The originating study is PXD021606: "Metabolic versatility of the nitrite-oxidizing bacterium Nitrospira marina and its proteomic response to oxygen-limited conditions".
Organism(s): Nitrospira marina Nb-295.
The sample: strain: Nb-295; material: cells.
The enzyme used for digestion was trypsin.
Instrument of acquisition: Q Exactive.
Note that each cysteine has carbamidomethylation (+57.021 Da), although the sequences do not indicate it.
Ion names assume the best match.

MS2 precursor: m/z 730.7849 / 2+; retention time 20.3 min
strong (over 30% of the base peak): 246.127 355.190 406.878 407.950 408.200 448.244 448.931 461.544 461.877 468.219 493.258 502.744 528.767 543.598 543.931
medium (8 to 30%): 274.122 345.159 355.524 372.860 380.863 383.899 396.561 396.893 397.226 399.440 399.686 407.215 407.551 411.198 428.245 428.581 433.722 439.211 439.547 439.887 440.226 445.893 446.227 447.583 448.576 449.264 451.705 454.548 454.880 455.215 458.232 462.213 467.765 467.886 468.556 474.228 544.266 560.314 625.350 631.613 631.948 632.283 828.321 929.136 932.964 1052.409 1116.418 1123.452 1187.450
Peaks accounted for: 828.321 is y7; 1116.418 is y9; 1187.450 is y10; 274.122 is b2; 345.159 is b3; 1052.409 is y9-CH4SO; 1123.452 is y10-CH4SO; 246.127 is a2
Assignment: CLACQTCSM[Oxidation]ADK
Est. probability: 0.90
Lower-ranked matches: none
Mods: oxidation on M9
Calculated monoisotopic mass: 1459.5564 Da
Precursor error: -0.8 ppm
Matched intensity: 14%
Measured neutral mass: 1459.555 Da